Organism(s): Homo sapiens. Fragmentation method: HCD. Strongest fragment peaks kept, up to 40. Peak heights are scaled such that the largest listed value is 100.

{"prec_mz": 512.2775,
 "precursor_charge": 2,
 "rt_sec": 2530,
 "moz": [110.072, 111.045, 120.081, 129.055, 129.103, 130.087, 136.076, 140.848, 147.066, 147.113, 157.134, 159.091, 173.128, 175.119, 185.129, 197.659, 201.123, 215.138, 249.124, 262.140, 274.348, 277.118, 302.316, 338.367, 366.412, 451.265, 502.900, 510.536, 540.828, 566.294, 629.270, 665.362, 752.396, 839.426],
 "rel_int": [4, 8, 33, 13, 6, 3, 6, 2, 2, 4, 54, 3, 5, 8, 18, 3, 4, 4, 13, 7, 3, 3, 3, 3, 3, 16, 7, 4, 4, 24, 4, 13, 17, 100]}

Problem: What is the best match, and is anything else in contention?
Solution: ALSSVDIYR - 99%

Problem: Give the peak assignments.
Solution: {"Y immonium": 136.08, "a2": 157.13, "LS-CO internal": 173.13, "y1": 175.12, "b2": 185.13, "LS internal": 201.12, "y3": 451.27, "y4": 566.29, "y5": 665.36, "y6": 752.40, "y7": 839.43}

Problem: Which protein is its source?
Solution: Protein MEMO1 (MEMO1, Q9Y316), residues 89 to 97.